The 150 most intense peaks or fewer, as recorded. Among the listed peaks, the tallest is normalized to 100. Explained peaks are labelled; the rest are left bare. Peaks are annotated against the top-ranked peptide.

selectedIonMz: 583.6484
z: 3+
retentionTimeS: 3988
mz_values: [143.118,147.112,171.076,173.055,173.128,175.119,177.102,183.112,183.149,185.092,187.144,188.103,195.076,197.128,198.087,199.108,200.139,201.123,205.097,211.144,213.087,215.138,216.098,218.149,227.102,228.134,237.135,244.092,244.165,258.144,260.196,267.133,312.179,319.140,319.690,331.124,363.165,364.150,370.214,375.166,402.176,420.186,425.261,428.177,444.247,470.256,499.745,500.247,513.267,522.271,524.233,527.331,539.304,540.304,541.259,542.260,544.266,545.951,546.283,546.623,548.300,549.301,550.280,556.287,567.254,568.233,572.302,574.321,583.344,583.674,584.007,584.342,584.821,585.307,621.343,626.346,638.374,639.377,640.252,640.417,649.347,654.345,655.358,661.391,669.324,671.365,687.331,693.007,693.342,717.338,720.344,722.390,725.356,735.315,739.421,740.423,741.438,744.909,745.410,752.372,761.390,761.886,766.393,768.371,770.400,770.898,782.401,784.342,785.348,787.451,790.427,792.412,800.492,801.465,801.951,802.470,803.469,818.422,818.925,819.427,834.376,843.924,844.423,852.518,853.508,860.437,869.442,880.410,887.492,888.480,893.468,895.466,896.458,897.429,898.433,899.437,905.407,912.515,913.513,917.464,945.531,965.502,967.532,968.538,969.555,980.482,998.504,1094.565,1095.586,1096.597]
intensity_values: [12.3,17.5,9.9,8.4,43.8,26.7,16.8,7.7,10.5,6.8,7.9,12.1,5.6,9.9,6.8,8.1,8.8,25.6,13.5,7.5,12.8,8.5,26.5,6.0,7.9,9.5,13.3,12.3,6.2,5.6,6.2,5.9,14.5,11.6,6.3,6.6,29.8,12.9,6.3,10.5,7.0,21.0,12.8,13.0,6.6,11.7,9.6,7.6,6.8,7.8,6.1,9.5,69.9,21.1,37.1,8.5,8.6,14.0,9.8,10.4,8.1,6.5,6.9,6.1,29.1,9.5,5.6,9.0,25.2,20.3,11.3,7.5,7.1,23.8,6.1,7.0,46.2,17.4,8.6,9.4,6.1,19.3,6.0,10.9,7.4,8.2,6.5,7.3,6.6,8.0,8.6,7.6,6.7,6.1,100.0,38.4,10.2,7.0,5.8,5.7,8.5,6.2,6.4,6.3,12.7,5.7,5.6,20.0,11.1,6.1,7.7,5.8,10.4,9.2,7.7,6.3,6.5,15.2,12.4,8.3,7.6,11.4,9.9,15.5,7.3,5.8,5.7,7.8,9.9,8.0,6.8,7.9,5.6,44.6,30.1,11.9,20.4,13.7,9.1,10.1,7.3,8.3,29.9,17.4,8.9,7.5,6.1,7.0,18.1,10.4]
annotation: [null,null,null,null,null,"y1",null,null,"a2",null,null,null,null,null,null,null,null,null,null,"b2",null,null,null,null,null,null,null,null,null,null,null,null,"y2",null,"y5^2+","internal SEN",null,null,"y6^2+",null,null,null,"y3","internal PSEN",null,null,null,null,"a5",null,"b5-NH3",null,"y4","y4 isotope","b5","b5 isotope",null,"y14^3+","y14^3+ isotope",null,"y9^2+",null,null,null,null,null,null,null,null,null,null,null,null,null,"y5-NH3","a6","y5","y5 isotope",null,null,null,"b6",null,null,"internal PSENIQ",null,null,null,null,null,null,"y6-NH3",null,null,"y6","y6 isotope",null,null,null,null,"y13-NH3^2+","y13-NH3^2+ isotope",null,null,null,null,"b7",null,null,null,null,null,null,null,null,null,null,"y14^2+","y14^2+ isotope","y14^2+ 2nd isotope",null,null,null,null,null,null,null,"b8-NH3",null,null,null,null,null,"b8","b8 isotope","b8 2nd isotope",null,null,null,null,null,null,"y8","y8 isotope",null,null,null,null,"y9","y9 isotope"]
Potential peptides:
#1 IPSENIQDITVNIHR: 0.99
Modifications: none | Elemental formula: C75H125N23O25 | Error: +1.0 ppm | Protein: Zinc finger MYND domain-containing protein 11 (ZMYND11, Q15326) | Species: Homo sapiens | Measured neutral mass: 1747.923 Da

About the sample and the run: Sample from Homo sapiens. Recorded for this sample: strain: NB4; material: cells; medium: RPMI-1640; method: label-free nanoLC-MS/MS, Q Exactive, Top10 HCD. Fragmentation = HCD.